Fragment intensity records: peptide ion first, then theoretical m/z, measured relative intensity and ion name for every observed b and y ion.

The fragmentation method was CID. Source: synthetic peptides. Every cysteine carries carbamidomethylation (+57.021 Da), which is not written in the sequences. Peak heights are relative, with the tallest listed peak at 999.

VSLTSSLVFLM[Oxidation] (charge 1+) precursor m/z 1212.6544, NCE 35
426.2057 [80] [y3]
488.2715 [60] [b5]
525.2741 [150] [y4]
575.3035 [40] [b6]
638.3582 [180] [y5]
688.3876 [260] [b7]
725.3902 [50] [y6]
787.4560 [490] [b8]
812.4222 [80] [y7]
913.4699 [280] [y8]
934.5244 [519] [b9]
1026.5540 [260] [y9]
1047.6085 [999] [b10]
1113.5861 [70] [y10]

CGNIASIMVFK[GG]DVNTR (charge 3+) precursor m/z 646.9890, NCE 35
218.0594 [100] [b2]
245.1426 [30] [y4++]
276.1666 [150] [y2]
332.1023 [370] [b3]
390.2096 [380] [y3]
423.7250 [220] [y6++]
445.1864 [380] [b4]
489.2780 [360] [y4]
497.2592 [609] [y7++]
516.2235 [170] [b5]
546.7935 [470] [y8++]
603.2555 [370] [b6]
604.3049 [979] [y5]
612.3137 [390] [y9++]
668.3311 [90] [b11++]
668.8557 [140] [y10++]
712.3718 [609] [y11++]
716.3396 [200] [b7]
725.8445 [170] [b12++]
747.8903 [999] [y12++]
775.3787 [200] [b13++]
804.4323 [450] [y13++]
832.4001 [170] [b14++]
846.4428 [629] [y6]
847.3801 [480] [b8]
861.4538 [539] [y14++]
882.9240 [90] [b15++]
889.9645 [110] [y15++]
946.4485 [170] [b9]
993.5112 [500] [y7]
1092.5796 [440] [y8]
1093.5168 [220] [b10]
1223.6201 [60] [y9]

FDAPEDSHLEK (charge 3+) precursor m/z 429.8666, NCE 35
147.1128 [20] [y1]
263.1026 [330] [b2]
263.6528 [50] [y4++]
307.1689 [150] [y5++]
334.1397 [90] [b3]
364.6823 [40] [y6++]
389.2395 [20] [y3]
477.7300 [589] [y8++]
513.2485 [999] [y9++]
526.2984 [10] [y4]
571.2435 [260] [b10++]
613.3304 [20] [y5]
675.2620 [30] [b6]
728.3574 [30] [y6]
857.4000 [20] [y7]

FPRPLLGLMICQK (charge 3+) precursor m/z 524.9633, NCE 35
201.1184 [30] [b3++]
245.1284 [90] [b2]
249.6448 [20] [b4++]
274.6467 [30] [y4++]
275.1714 [30] [y2]
306.1868 [10] [b5++]
340.1669 [230] [y5++]
362.7289 [110] [b6++]
391.2396 [140] [b7++]
396.7090 [100] [y6++]
401.2296 [30] [b3]
425.2197 [170] [y7++]
435.2020 [420] [y3]
447.7816 [689] [b8++]
481.7617 [150] [y8++]
498.2823 [100] [b4]
513.3019 [999] [b9++]
538.3038 [20] [y9++]
548.2861 [519] [y4]
569.8439 [260] [b10++]
586.8301 [50] [y10++]
611.3664 [60] [b5]
649.8593 [60] [b11++]
664.8807 [80] [y11++]
679.3266 [490] [y5]
713.4071 [140] [y12++]
724.4504 [110] [b6]
781.4719 [140] [b7]
792.4106 [30] [y6]
849.4321 [80] [y7]
894.5560 [160] [b8]
1025.5964 [50] [b9]

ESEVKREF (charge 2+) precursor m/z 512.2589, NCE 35
339.7003 [500] [y5++]
346.1245 [125] [b3]
404.2216 [375] [y6++]
429.7194 [999] [b7++]
447.7376 [874] [y7++]
451.2299 [500] [y3]
579.3250 [624] [y4]
678.3933 [500] [y5]

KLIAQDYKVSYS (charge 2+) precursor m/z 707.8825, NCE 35
242.1863 [70] [b2]
269.1132 [160] [y2]
355.2704 [290] [b3]
356.1452 [110] [y3]
373.6896 [20] [y6++]
426.3075 [290] [b4]
455.2137 [100] [y4]
480.7793 [30] [b8++]
495.2324 [30] [y8++]
530.7509 [350] [y9++]
554.3661 [490] [b5]
573.8295 [460] [b10++]
583.3086 [190] [y5]
587.2930 [40] [y10++]
643.8350 [80] [y11++]
655.3611 [769] [b11++]
669.3930 [999] [b6]
746.3719 [829] [y6]
832.4564 [619] [b7]
861.3989 [300] [y7]
960.5513 [579] [b8]
989.4575 [200] [y8]
1059.6198 [749] [b9]
1060.4945 [999] [y9]
1146.6517 [270] [b10]
1173.5786 [450] [y10]
1286.6627 [270] [y11]

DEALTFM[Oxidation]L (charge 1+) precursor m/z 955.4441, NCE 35
279.1373 [50] [y2]
316.1139 [40] [b3]
426.2057 [333] [y3]
429.1980 [20] [b4]
527.2534 [484] [y4]
530.2457 [121] [b5]
640.3375 [313] [y5]
677.3141 [616] [b6]
711.3746 [394] [y6]
824.3495 [999] [b7]
840.4172 [71] [y7]

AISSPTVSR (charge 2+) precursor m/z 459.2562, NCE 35
175.1190 [70] [y1]
185.1284 [290] [b2]
231.6372 [30] [y4++]
262.1510 [30] [y2]
272.1605 [80] [b3]
280.1635 [20] [y5++]
323.6796 [90] [y6++]
359.1925 [250] [b4]
361.2194 [10] [y3]
367.1956 [210] [y7++]
423.7376 [50] [y8++]
557.2930 [10] [b6]
559.3198 [999] [y5]
646.3519 [140] [y6]
656.3614 [30] [b7]
733.3839 [889] [y7]
743.3934 [30] [b8]

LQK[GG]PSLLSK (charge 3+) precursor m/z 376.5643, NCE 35
147.1128 [40] [y1]
174.1181 [40] [y3++]
230.6601 [80] [y4++]
234.1448 [190] [y2]
242.1499 [999] [b2]
291.1739 [240] [b4++]
322.7025 [639] [y6++]
334.6899 [210] [b5++]
347.2289 [699] [y3]
391.2320 [290] [b6++]
443.7715 [759] [y7++]
447.7740 [130] [b7++]
460.3130 [240] [y4]
484.2878 [300] [b3]
491.2900 [40] [b8++]
507.8008 [300] [y8++]
547.3450 [230] [y5]
644.3978 [270] [y6]
668.3726 [40] [b5]
781.4567 [30] [b6]

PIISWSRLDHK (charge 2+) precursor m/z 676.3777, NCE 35
211.1441 [54] [b2]
284.1717 [195] [y2]
324.2282 [43] [b3]
399.1987 [22] [y3]
411.2602 [22] [b4]
512.2827 [22] [y4]
514.7672 [22] [y8++]
534.7955 [33] [b9++]
571.3093 [174] [y9++]
597.3395 [22] [b5]
603.3250 [358] [b10++]
627.8513 [43] [y10++]
668.3839 [988] [y5]
755.4158 [76] [y6]
840.4727 [43] [b7]
941.4952 [65] [y7]
953.5567 [43] [b8]
1028.5272 [130] [y8]
1068.5836 [999] [b9]
1141.6113 [87] [y9]
1205.6426 [152] [b10]

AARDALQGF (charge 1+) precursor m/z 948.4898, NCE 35
299.1826 [143] [b3]
351.1663 [71] [y3]
414.2096 [999] [b4]
464.2504 [107] [y4]
485.2467 [250] [b5]
535.2875 [71] [y5]
598.3307 [285] [b6]
726.3893 [642] [b7]
783.4108 [749] [b8]
806.4155 [428] [y7]
877.4526 [107] [y8]

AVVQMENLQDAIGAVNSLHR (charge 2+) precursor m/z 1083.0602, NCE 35
312.1779 [20] [y2]
398.2398 [20] [b4]
425.2619 [20] [y3]
512.2939 [60] [y4]
529.2803 [20] [b5]
626.3369 [240] [y5]
640.8389 [20] [y12++]
658.3229 [40] [b6]
697.3810 [20] [y13++]
725.4053 [240] [y6]
754.4024 [30] [y14++]
772.3658 [30] [b7]
796.4424 [140] [y7]
853.4639 [999] [y8]
884.4440 [70] [y16++]
885.4499 [170] [b8]
948.4733 [220] [y17++]
966.5479 [290] [y9]
998.0074 [190] [y18++]
1013.5084 [70] [b9]
1037.5851 [659] [y10]
1047.5416 [30] [y19++]
1128.5354 [110] [b10]
1152.6119 [310] [y11]
1199.5725 [110] [b11]
1280.6705 [270] [y12]
1312.6566 [130] [b12]
1369.6780 [30] [b13]
1393.7546 [100] [y13]
1440.7151 [60] [b14]
1507.7976 [180] [y14]
1539.7836 [50] [b15]
1636.8402 [100] [y15]
1740.8585 [20] [b17]
1767.8806 [60] [y16]
1895.9392 [10] [y17]
1991.0015 [70] [b19]